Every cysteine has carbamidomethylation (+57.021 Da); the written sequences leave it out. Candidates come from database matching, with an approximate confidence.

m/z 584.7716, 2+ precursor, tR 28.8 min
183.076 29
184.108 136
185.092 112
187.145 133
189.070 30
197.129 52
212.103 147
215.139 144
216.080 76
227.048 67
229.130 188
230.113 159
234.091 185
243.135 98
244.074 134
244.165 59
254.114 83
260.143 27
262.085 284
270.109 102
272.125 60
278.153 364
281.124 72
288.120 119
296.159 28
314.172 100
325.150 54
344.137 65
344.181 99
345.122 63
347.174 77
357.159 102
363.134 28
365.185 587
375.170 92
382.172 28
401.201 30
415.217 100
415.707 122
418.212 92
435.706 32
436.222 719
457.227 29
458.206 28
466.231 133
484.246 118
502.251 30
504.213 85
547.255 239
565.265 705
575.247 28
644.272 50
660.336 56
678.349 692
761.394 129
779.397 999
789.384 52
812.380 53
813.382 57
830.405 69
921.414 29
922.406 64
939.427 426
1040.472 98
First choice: GATCTLEASMK
Probability correct: 99%
Mods: only the fixed ones
Precursor error: +1.9 ppm
Share of listed intensity explained: 79%
Cleavages seen: 8 of 10
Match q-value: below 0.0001
Source protein: Cilia- and flagella-associated protein 52 (LMXM_28_1110, E9AZS9)
Residues: 453-463
Species: Leishmania mexicana
Measured neutral mass: 1167.529 Da
Marked peaks:
183.076 29 ?
184.108 136 ?
185.092 112 ?
187.145 133 int(TL-CO)
189.070 30 ?
197.129 52 int(TL-H2O)
212.103 147 b3-H2O
215.139 144 int(TL)
216.080 76 ?
227.048 67 ?
229.130 188 ?
230.113 159 b3
234.091 185 int(TC-CO)
243.135 98 int(LE)
244.074 134 int(TC-H2O)
244.165 59 ?
254.114 83 ?
260.143 27 y2-H2O
262.085 284 int(TC)
270.109 102 int(EAS-H2O)
272.125 60 ?
278.153 364 y2
281.124 72 ?
288.120 119 int(EAS)
296.159 28 int(LEA-H2O)
314.172 100 int(LEA)
325.150 54 ?
344.137 65 ?
344.181 99 int(TLE)
345.122 63 int(TCT-H2O)
347.174 77 y3-H2O
357.159 102 int(CTL-H2O)
363.134 28 int(TCT)
365.185 587 y3
375.170 92 int(CTL)
382.172 28 ?
401.201 30 int(LEAS)
415.217 100 int(TLEA)
415.707 122 ?
418.212 92 y4-H2O
435.706 32 ?
436.222 719 y4
457.227 29 ?
458.206 28 ?
466.231 133 ?
484.246 118 ?
502.251 30 ?
504.213 85 int(CTLE)
547.255 239 y5-H2O
565.265 705 y5
575.247 28 ?
644.272 50 ?
660.336 56 y6-H2O
678.349 692 y6
761.394 129 ?
779.397 999 y7
789.384 52 ?
812.380 53 ?
813.382 57 ?
830.405 69 ?
921.414 29 y8-H2O
922.406 64 y8-NH3
939.427 426 y8
1040.472 98 y9

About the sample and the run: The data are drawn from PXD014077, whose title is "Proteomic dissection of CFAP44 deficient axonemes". Organism of origin: Leishmania mexicana MHOM/GT/2001/U1103. Conditions of this sample: strain: MHOM/GT/2001/U1103 Cas9 T7; material: flagellar skeletons (axonemes) of promastigotes; genotype: parental (Cas9 T7); extract: detergent- and salt-insoluble flagellar skeleton fraction. Digestion of the proteins employed trypsin. Spectra were acquired by HCD fragmentation; the instrument was Q Exactive.